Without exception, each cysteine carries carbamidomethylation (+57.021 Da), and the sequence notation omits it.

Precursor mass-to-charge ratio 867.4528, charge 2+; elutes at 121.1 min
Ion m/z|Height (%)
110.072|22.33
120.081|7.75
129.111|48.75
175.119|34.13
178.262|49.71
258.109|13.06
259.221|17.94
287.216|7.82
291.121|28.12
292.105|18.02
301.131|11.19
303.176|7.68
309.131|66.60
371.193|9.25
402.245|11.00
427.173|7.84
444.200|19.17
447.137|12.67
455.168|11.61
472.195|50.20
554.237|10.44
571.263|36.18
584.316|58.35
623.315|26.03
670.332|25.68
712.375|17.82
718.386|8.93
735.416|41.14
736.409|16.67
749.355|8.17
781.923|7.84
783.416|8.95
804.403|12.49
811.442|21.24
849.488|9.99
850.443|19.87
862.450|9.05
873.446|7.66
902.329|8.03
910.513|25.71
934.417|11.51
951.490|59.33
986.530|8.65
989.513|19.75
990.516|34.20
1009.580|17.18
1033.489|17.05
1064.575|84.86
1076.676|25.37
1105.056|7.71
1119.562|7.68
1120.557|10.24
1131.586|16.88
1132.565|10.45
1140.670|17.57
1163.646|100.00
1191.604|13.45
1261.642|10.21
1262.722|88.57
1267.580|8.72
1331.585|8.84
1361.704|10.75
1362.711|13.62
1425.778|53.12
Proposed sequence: GNHYVVLTDGTAIFAR [0.99]
PTMs: none
Elemental formula: C78H120N22O23
Monoisotopic mass: 1732.8897 Da
Matched intensity: 55%
Bonds covered: 9 of 15
Protein match: Endopeptidase-related protein (RHE_CH00217, Q2KDP5)
Protein positions: 140-155
Species: Rhizobium etli
Observed mass: 1732.891 Da
Order not shown by the fragments: G1-N2, G10-A15
Peak identities:
m/z 175.12: y1+
m/z 735.42: y7+
m/z 850.44: y8+
m/z 951.49: y9+
m/z 1064.58: y10+
m/z 1163.65: y11+
m/z 1262.72: y12+
m/z 1425.78: y13+
m/z 781.92: y14++
m/z 309.13: b3+
m/z 472.20: b4+
m/z 571.26: b5+
m/z 670.33: b6+
m/z 783.42: b7+
m/z 718.39: y7-NH3+
m/z 291.12: b3-H2O+
m/z 292.11: b3-NH3+
m/z 455.17: b4-NH3+
m/z 554.24: b5-NH3+
m/z 444.20: a4+
m/z 301.13: internal HY
m/z 110.07: immonium H
m/z 120.08: immonium F

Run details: Biological source: Rhizobium etli CFN 42. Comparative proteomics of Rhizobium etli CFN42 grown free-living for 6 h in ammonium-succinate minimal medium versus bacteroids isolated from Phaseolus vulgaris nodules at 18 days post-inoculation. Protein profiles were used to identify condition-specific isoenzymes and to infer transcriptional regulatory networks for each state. Experimental condition: strain: CFN42; material: free-living cells; setting: free-living culture; time: 6 h growth; medium: minimal medium with ammonium chloride and succinate. The proteins underwent trypsin digestion. Mass spectrometer: LTQ. Fragmentation method: HCD.